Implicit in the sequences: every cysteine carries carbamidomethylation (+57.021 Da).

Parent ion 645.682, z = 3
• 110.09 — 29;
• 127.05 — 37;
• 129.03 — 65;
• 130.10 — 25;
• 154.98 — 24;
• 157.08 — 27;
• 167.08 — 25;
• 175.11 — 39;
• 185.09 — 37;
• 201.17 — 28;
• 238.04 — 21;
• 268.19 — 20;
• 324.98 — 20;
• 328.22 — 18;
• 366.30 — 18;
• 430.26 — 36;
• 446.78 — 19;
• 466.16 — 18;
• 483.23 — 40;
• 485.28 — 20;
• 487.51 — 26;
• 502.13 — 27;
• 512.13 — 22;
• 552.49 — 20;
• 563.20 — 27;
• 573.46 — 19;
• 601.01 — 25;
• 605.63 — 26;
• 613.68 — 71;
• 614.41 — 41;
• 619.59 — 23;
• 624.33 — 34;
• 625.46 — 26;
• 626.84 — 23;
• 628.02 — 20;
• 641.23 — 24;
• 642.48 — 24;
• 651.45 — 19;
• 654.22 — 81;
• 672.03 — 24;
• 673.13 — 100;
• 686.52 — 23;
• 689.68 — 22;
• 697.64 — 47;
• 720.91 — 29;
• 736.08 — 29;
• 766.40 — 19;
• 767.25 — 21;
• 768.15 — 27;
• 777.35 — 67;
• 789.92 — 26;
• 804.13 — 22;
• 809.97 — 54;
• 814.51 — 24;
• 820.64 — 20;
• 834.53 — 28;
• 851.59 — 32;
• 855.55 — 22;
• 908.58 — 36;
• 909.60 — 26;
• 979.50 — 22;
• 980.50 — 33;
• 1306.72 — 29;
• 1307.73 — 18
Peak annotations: 485.28 y4, 641.23 y5 +R, 851.59 y7 +PL, 908.58 y8 +G, 979.50 y9 +A, 605.63 y11++ +TE, 1306.72 y12 +P, 654.22 y12++, 697.64 y13++ +S, 855.55 y17++, 626.84 y19+++ +AP, 129.03 b2 +GA, 834.53 y7-NH3, 909.60 y8 M+1, 1307.73 y12 M+1
Peptide matches:
* GAPSASASPTEAGPLRPQIK (very strong)
Molecular formula: C83H139N25O28 | Monoisotopic mass: 1934.0221 Da | Intensity explained: 26% | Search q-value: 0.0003 | Species: Mus musculus | Observed mass: 1934.024 Da | Stretches of unproven order: S4-A7, T10-E11, P14-L15, P17-K20

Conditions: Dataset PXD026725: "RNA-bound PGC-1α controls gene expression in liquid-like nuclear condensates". The analysed material came from Mus musculus. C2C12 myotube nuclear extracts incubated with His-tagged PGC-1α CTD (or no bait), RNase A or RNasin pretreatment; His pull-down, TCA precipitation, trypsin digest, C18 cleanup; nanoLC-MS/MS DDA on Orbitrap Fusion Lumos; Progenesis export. Proteolytic enzyme: trypsin. The fragment scans are low resolution (about ±0.5 m/z).